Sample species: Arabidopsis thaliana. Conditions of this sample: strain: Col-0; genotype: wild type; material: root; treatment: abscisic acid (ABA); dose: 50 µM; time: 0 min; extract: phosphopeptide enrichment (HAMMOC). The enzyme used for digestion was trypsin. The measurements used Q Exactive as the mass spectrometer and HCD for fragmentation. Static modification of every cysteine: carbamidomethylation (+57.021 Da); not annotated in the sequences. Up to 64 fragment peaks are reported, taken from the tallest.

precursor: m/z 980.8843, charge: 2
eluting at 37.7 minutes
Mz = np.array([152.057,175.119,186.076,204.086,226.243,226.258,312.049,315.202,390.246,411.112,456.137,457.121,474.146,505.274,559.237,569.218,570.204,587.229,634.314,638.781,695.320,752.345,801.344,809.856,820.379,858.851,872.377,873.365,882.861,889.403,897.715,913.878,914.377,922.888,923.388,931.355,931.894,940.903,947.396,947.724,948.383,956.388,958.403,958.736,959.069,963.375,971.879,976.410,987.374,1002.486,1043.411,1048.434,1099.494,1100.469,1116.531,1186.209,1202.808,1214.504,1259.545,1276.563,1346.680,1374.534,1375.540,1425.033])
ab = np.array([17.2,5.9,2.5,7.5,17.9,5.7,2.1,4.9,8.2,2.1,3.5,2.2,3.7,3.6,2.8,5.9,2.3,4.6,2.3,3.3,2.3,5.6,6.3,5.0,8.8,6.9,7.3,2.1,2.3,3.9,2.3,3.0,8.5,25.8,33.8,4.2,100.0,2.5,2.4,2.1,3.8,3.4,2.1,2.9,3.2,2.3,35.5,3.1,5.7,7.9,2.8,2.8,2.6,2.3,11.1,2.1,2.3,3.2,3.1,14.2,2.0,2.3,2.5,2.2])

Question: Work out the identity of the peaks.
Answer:
y1	175.119
y3	390.246
b4-H2O	456.137
b4-NH3	457.121
b4	474.146
y4	505.274
a5	559.237
b5-H2O	569.218
b5-NH3	570.204
b5	587.229
y5	634.314
y11-H3PO4^2+	638.781
y12-H3PO4^2+	695.320
y13-H3PO4^2+	752.345
y13^2+	801.344
y14-H3PO4^2+	809.856
y7	820.379
y14^2+	858.851
y8-H3PO4	889.403
prec-H3PO4^2+	931.894
b8-H2O	956.388
prec-H2O^2+	971.879
y8	987.374
y9-H3PO4	1002.486
b9-H3PO4	1043.411
y9	1100.469
y10-H3PO4	1116.531
y10	1214.504
y11-H3PO4	1276.563
y11	1374.534
y11 isotope	1375.540

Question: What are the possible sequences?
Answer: EDDNLCNLS[+79.9663]GEEDSKR
Certainty: 99%

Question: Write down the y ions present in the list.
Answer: y1, y3, y4, y5, y7, y8, y9, y10, y11, y13 and y14.